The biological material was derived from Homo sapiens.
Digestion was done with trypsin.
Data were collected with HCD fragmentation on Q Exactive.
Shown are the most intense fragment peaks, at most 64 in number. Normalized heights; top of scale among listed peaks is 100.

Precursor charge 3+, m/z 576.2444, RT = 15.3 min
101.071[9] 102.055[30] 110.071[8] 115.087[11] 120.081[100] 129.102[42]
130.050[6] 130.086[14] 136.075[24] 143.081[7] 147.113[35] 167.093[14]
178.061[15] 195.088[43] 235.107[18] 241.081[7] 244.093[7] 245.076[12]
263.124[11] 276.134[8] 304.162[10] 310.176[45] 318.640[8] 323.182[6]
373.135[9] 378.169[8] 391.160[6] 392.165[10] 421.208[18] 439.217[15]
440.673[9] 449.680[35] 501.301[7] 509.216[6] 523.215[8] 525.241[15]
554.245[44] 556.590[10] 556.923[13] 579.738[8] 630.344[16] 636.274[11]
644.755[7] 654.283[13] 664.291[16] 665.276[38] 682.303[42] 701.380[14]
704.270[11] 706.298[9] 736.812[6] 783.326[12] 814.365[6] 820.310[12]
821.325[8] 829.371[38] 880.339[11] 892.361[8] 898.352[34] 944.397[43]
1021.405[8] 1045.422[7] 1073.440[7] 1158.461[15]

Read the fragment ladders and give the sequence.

Charge 3+ and m/z 576.2444 put the neutral mass of the precursor at 1725.711 Da.

The y ladder begins at 19.018 (water plus a proton) and is read from the C-terminus:
y1 147.113: +128.095 = K
y2 310.176: +163.063 = Y
y3 439.217: +129.041 = E
y4 554.245: +115.028 = D
y5 682.303: +128.058 = Q
y6 829.371: +147.068 = F
y7 944.397: +115.026 = D
y8 1073.440: +129.043 = E
Delta (MH+ - last y): 653.28 = an unread stretch

Start at 1.007 (a proton) and follow the b series from the N-terminus:
b2 195.088: +194.081 = a gap that could be G + H
b3 323.182: +128.094 = K
b5 525.241: +202.059 = a gap that could be A + M, or D + S
b6 654.283: +129.042 = E
b7 783.326: +129.043 = E
b8 898.352: +115.026 = D
b9 1045.422: +147.070 = F

Sequence with mass gaps: [194.081 Da]K[202.059 Da]EEDFQDEYK.

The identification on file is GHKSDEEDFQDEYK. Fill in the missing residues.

GH accounts for the 194.081 gap (calc. 194.080).
SD accounts for the 202.059 gap (calc. 202.059).
Its calculated mass is 1725.712 Da, and the precursor gives 1725.711.

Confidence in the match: high
Marked peaks:
y1: 147.113
y2: 310.176
y3: 439.217
y4: 554.245
y5: 682.303
y6: 829.371
y7: 944.397
y8: 1073.440
b2: 195.088
b3: 323.182
b5: 525.241
b5++: 263.124
b6: 654.283
b7: 783.326
b7++: 392.165
b8: 898.352
b8++: 449.680
b9: 1045.422
b9++: 523.215
b11++: 644.755
y1-H2O: 129.102
y1-NH3: 130.086
y3-H2O: 421.208
y5-H2O: 664.291
y5-NH3: 665.276
b6-H2O: 636.274
b6-H2O++: 318.640
b8-H2O: 880.339
b8-H2O++: 440.673
a2: 167.093
int QD: 244.093
int DE: 245.076
int FQ: 276.134
int QDE: 373.135
int DFQ: 391.160
imm. Q: 101.071
imm. E: 102.055
imm. H: 110.071
imm. F: 120.081
imm. Y: 136.075